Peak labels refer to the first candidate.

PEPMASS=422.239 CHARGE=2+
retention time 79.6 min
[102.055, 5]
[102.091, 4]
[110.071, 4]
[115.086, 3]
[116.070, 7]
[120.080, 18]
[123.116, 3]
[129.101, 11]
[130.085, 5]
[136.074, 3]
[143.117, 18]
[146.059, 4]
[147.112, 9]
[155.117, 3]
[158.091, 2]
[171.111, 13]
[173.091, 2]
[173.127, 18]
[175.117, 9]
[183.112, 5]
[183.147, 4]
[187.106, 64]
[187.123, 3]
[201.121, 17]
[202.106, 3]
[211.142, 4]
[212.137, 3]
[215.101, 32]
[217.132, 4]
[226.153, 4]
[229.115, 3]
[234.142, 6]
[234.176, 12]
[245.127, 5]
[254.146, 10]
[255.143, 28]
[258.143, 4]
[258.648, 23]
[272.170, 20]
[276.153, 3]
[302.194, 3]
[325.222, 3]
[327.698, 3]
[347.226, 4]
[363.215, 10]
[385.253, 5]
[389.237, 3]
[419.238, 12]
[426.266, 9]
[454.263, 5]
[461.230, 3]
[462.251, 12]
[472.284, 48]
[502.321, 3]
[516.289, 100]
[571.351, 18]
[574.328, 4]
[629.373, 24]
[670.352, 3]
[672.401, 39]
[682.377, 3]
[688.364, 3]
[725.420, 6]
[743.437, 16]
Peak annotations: 175.117 = y1, 272.170 = y2, 419.238 = y3, 516.289 = y4, 258.648 = y4 2+, 629.373 = y5, 215.101 = b2, 158.091 = y1-NH3, 255.143 = y2-NH3, 187.106 = a2, 183.147 = int. LP-CO, 211.142 = int. LP, 217.132 = int. PF-CO, 245.127 = int. PF, 120.080 = immonium F
Top hit: DVLPFPR
How sure: confident
Monoisotopic mass: 842.4650 Da
Intensity explained: 48%
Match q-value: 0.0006
From protein: Asparagine--tRNA ligase (asnS, A0ABX6JEB9)
Location: 450-456
Observed mass: 842.463 Da
Residues whose order the peaks leave open: D1-V2

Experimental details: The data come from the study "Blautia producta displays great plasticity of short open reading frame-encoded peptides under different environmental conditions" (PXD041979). Source species: Blautia producta ATCC 27340 = DSM 2950. These conditions combined YCFA or BHI medium, different pH values and supplements (yeast extract, short-chain fatty acids or LPS). Full proteomes and low-molecular-weight fractions (after acidic or basic depletion of large proteins) were analysed by bottom-up proteomics, and two conditions were also analysed by top-down proteomics. Conditions of this sample: strain: DSM 2950; genome: CP039126; material: cells; time: exponential phase; medium: YCFA; extract: low-molecular-weight fraction, basic depletion (ACN/TEAB). The digest was prepared with trypsin. Ions fragmented via HCD.